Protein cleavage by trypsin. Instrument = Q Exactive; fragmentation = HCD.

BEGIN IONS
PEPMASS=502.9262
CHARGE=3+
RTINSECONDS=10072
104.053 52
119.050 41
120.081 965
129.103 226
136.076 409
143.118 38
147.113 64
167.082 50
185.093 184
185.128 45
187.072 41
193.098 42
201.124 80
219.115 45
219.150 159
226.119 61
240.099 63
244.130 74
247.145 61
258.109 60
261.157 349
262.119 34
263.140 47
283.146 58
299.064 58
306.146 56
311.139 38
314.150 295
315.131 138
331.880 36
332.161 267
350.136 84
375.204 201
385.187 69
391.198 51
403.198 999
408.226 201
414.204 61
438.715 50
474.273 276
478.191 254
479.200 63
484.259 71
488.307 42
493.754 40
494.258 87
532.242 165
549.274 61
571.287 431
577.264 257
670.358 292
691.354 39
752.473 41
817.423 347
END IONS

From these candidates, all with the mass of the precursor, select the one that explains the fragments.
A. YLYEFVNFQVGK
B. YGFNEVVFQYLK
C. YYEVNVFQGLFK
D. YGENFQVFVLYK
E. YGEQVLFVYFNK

Candidate E, YGEQVLFVYFNK. The b and y ion matches total 1 for A, 1 for B, 1 for C, 2 for D and 9 for E.

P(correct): 0.99
Matched peaks: 147.11 -> y1 +K, 261.16 -> y2 +N, 408.23 -> y3 +F, 571.29 -> y4 +Y, 670.36 -> y5 +V, 817.42 -> y6 +F, 350.14 -> b3 +YGE, 478.19 -> b4 +Q, 577.26 -> b5 +V, 129.10 -> y1-H2O, 244.13 -> y2-NH3, 391.20 -> y3-NH3, 193.10 -> a2, 187.07 -> internal-GE, 219.15 -> internal-FV-CO, 240.10 -> internal-EQ-H2O, 247.15 -> internal-FV, 258.11 -> internal-EQ, 262.12 -> internal-FN, 263.14 -> internal-VY, 283.15 -> internal-YF-CO, 311.14 -> internal-YF, 315.13 -> internal-GEQ, 120.08 -> immonium F, 136.08 -> immonium Y